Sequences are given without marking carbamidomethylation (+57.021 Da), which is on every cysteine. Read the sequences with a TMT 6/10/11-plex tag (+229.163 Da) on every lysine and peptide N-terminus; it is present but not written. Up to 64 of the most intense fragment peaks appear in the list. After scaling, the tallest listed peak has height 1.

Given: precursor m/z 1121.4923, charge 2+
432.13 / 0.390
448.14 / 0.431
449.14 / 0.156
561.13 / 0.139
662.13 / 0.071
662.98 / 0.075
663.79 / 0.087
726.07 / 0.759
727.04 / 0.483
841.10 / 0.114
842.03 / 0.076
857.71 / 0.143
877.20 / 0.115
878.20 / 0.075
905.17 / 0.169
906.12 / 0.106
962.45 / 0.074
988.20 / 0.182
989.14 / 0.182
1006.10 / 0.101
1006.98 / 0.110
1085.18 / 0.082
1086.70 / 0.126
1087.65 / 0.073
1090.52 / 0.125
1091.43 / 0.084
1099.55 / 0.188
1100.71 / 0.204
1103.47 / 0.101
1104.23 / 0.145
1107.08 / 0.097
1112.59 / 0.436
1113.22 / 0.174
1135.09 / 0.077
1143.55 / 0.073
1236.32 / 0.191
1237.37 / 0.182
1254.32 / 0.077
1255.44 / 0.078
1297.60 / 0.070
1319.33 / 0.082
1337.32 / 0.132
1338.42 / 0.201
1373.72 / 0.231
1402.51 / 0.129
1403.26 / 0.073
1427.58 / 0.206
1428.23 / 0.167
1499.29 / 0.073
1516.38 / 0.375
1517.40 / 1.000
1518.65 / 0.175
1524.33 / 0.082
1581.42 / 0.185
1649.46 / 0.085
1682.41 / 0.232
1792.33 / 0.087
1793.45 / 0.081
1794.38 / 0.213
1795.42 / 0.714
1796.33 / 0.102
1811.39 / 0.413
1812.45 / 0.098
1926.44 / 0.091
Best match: SDETGWTTFFDYDSEGR, very high
Modifications: only the fixed ones | Calculated mass: 2240.9701 Da | Precursor error: -0.0 ppm | Backbone bonds with an ion: 10 of 16 | Source protein: Teneurin-3 (Tenm3, Q9WTS6) | Protein positions: 1637-1653 | Species: Mus musculus | Precursor neutral mass: 2240.970 Da | Residues the ladder does not order: S1-D2, G5-W6, Y12-D13, S14-R17
Assigned peaks: 432.13 b2+ | 448.14 y4+ | 449.14 y4+ iso1 | 561.13 b3+ | 662.13 b4+ | 726.07 y6+ | 841.10 y7+ | 842.03 y7+ iso1 | 877.20 a6+ | 905.17 b6+ | 906.12 b6+ iso1 | 988.20 y8+ or b7-H2O+ | 1006.10 b7+ | 1107.08 b8+ | 1112.59 p-H2O++ | 1135.09 y9+ | 1236.32 y10+ | 1237.37 y10+ iso1 | 1254.32 b9+ | 1319.33 y11-H2O+ | 1337.32 y11+ | 1516.38 b11+ | 1794.38 b13+

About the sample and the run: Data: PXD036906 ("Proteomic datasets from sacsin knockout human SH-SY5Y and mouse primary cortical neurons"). Biological source: Mus musculus. The proteins underwent trypsin digestion. Dissociation method: CID. Expect fragment mass errors of up to 0.5 m/z.